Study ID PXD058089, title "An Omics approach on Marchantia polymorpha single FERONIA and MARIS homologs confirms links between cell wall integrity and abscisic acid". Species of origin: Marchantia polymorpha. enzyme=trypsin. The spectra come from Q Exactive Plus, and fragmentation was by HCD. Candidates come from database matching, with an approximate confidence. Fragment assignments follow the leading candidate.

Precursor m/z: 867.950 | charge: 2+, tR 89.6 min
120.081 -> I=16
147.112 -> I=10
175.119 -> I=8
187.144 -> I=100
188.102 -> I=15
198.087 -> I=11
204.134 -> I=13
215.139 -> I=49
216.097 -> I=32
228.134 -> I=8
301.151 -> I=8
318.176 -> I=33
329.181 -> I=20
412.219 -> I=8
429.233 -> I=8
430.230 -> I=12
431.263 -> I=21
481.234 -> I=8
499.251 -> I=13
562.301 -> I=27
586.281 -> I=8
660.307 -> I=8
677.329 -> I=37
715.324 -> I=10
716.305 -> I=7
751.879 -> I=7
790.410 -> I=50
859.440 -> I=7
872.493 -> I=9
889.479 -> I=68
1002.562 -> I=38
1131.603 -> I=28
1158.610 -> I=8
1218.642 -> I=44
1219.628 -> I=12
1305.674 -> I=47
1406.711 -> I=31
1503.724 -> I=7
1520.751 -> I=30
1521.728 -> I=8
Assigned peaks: y(1) +K at 147.112; y(2) +G at 204.134; y(3) +N at 318.176; y(4) +L at 431.263; y(5) +M at 562.301; y(6) +D at 677.329; y(7) +L at 790.410; y(8) +V at 889.479; y(9) +I at 1002.562; y(10) +E at 1131.603; y(11) +S at 1218.642; y(12) +S at 1305.674; y(13) +T at 1406.711; y(14) +N at 1520.751; b(2) +TL at 215.139; b(3) +N at 329.181; b(4) +T at 430.230; y(3)-NH3 at 301.151; y(6)-NH3 at 660.307; y(14)-NH3 at 1503.724; y(14)-H2O²⁺ at 751.879; b(4)-H2O at 412.219; b(5)-H2O at 499.251; b(6)-H2O at 586.281; b(7)-H2O at 715.324; b(7)-NH3 at 716.305; a(2) at 187.144; precursor-NH3²⁺ at 859.440; int. NT-CO at 188.102; int. NT-H2O at 198.087; int. NT at 216.097; int. LN at 228.134; int. SEIV at 429.233
Matches:
1. TLNTSSEIVLDMLNGK (prob. 0.99)
Mods: none | Share of listed intensity explained: 92% | Cleavages seen: 14 of 15 | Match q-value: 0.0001 | Residues whose order the peaks leave open: T1-L2